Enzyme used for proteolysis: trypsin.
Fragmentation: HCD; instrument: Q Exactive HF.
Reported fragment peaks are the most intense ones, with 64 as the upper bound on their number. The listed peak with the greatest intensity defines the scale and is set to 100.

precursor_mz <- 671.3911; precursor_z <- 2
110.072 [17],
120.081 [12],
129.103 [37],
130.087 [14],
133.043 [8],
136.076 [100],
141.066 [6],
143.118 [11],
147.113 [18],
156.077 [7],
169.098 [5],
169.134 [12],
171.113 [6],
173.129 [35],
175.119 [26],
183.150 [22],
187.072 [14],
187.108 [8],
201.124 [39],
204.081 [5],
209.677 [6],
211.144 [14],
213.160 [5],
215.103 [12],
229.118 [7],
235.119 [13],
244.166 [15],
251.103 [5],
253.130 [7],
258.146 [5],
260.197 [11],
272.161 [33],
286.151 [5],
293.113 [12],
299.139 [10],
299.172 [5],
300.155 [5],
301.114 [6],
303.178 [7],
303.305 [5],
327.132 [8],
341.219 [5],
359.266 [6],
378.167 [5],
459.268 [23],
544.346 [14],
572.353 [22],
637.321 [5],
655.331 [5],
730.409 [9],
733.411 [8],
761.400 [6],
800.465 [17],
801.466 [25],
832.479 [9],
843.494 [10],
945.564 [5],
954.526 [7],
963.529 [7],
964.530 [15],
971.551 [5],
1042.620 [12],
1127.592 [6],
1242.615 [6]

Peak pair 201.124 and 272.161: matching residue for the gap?
Measured gap 71.037 versus residue mass 71.037: a match to alanine (A).

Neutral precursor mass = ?
1340.768 Da, where the mass equals 2 times (m/z − 1.00728).

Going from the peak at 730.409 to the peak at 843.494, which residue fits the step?
A gap of 113.085 fits leucine or isoleucine (L/I), residue mass 113.084.

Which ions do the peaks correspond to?
ion	m/z
y1	147.113
y2	260.197
y3	359.266
y5	544.346
y7	730.409
y8	843.494
y9	971.551
b2	201.124
b3	272.161
y1-H2O	129.103
y1-NH3	130.087
y9-NH3	954.526
a2	173.129
a3	244.166
internal AVQ	299.172
internal LAD	300.155
internal DGQ	301.114
internal VQL	341.219

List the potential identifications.
1) SLAVQLADGQVLK (0.99)

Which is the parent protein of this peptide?
Elongator complex protein 1 (Elp1, Q7TT37), residues 569 to 581.